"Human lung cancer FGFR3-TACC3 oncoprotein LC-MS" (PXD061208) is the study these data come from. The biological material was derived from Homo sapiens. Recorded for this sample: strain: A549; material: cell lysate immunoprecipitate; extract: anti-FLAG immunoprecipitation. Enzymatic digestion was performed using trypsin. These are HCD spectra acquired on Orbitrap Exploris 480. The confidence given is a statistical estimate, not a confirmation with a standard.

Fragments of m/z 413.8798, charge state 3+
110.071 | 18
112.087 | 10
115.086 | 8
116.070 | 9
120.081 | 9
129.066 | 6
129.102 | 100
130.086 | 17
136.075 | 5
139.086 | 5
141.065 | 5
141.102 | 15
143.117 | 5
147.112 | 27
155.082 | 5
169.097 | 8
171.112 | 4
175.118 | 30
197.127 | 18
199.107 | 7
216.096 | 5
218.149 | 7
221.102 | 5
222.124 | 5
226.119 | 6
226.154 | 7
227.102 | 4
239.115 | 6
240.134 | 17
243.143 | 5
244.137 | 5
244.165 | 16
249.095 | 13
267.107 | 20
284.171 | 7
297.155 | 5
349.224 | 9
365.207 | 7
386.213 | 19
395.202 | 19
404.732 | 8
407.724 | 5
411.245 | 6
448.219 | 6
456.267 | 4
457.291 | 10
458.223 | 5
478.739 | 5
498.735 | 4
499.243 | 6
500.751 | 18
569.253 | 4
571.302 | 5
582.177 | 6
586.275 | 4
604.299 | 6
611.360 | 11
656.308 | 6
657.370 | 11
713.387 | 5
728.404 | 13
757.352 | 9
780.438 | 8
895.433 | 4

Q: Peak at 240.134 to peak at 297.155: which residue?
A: With a residue mass of 57.021, glycine (G) matches the gap of 57.021.

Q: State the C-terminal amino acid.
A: That is lysine (K).

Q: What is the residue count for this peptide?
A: Its length is 11 residues.

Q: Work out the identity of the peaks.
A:
y1 147.112
y2 244.165
y5 571.302
y7^2 407.724
y9^2 500.751
b2 240.134
b3 297.155
b8 895.433
b8^2 448.219
b9^2 498.735
y1-H2O 129.102
y1-NH3 130.086
y2-H2O 226.154
b2-H2O 222.124
imm R-NH3 112.087

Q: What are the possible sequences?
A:
- [-17.0265]-QKGESRPETPK: confident